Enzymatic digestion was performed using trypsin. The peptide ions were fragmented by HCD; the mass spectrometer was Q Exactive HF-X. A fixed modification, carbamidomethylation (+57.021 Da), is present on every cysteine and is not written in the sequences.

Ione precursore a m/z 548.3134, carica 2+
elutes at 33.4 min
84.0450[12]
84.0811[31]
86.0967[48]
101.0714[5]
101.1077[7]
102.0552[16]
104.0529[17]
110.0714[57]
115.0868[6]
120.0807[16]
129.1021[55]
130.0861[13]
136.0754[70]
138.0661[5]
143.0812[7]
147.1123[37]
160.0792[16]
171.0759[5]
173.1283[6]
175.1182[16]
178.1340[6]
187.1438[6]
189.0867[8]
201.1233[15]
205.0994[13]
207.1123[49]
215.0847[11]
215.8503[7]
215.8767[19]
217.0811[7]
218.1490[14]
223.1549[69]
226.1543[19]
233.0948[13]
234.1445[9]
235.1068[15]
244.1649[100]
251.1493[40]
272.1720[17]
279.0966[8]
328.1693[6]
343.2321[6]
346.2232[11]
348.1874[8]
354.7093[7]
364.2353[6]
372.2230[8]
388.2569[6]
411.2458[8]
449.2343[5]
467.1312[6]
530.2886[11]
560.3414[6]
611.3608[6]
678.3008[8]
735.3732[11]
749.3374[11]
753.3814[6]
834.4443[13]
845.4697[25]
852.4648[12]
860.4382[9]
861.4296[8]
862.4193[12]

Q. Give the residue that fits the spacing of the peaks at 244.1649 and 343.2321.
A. Between the peaks lies a gap of 99.0672, matching valine (V), for which the residue mass is 99.0684.

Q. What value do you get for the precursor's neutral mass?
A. It is 1094.612 Da, since (m/z − 1.00728) × 2 gives that value.

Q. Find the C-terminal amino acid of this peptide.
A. Lysine [K].

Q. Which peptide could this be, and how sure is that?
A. HILNSSTVPK
P(correct): 99%

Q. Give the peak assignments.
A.
* 147.1123 = y1
* 244.1649 = y2
* 343.2321 = y3
* 845.4697 = y8
* 251.1493 = b2
* 364.2353 = b3
* 753.3814 = b7
* 129.1021 = y1-H2O
* 130.0861 = y1-NH3
* 226.1543 = y2-H2O
* 346.2232 = b3-H2O
* 735.3732 = b7-H2O
* 834.4443 = b8-H2O
* 223.1549 = a2
* 171.0759 = int ST-H2O
* 173.1283 = int TV-CO
* 189.0867 = int ST
* 201.1233 = int TV
* 84.0811 = Imm-K-NH3
* 86.0967 = Imm-L/I
* 101.1077 = Imm-K
* 110.0714 = Imm-H

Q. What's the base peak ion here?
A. m/z: 244.1649 | Ion: y2 | Description: the last 2 residues (PK), charge 1+

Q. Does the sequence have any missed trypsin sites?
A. Missed sites: 0.

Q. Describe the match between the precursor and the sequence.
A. By calculation the m/z is 548.3115, which means an error of +3.5 ppm.